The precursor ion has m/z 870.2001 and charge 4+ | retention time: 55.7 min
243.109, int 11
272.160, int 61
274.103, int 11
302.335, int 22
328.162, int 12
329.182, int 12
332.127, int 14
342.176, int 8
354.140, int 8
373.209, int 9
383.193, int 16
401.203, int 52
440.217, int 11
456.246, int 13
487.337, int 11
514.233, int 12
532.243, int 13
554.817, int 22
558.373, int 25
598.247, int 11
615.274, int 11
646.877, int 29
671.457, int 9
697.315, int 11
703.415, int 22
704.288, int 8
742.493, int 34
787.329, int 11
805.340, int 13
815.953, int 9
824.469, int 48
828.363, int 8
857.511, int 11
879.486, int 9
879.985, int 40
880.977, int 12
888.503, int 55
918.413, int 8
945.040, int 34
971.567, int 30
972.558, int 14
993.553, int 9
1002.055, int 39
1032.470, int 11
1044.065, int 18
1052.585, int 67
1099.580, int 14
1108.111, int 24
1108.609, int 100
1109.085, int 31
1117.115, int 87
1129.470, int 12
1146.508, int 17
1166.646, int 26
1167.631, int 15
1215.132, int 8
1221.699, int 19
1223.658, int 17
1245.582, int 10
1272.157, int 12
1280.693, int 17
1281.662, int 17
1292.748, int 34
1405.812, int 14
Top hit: SLAEMGDTLNNVETNLQNQIAIHNDAIAALRK
How sure: 50%
Alternative assignments: SLAEMGDTLNNVETNLQNQIAIHNDALAALRK (50%)
Observed mass: 3476.771 Da
Fragment ions (first sequence):
mz,ion
487.34,y(4)
558.37,y(5)
671.46,y(6)
742.49,y(7)
857.51,y(8)
971.57,y(9)
1108.61,y(10)
554.82,y(10)²⁺
1221.70,y(11)
1292.75,y(12)
646.88,y(12)²⁺
1405.81,y(13)
703.42,y(13)²⁺
824.47,y(15)²⁺
888.50,y(16)²⁺
945.04,y(17)²⁺
1002.06,y(18)²⁺
1052.59,y(19)²⁺
1117.12,y(20)²⁺
1166.65,y(21)²⁺
1223.66,y(22)²⁺
1280.69,y(23)²⁺
272.16,b(3)
401.20,b(4)
532.24,b(5)
704.29,b(7)
805.34,b(8)
918.41,b(9)
1032.47,b(10)
1146.51,b(11)
1245.58,b(12)
815.95,y(15)-NH3²⁺
879.49,y(16)-H2O²⁺
879.99,y(16)-NH3²⁺
993.55,y(18)-NH3²⁺
1044.07,y(19)-NH3²⁺
1108.11,y(20)-H2O²⁺
1215.13,y(22)-NH3²⁺
1272.16,y(23)-NH3²⁺
383.19,b(4)-H2O
514.23,b(5)-H2O
787.33,b(8)-H2O
1129.47,b(11)-NH3
373.21,a(4)
243.11,int QN
274.10,int GDT
328.16,int NNV
329.18,int TLN
332.13,int AEM
342.18,int LNN

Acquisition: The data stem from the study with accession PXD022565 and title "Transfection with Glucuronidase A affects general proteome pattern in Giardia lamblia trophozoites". The origin of the sample is Giardia duodenalis assemblage B. Sample conditions: strain: WBC6; material: trophozoites; genotype: wild type (untransfected); medium: modified TYI-S-33. Protease for the digest: trypsin. The instrument in this experiment was Q Exactive HF; ions were fragmented by HCD.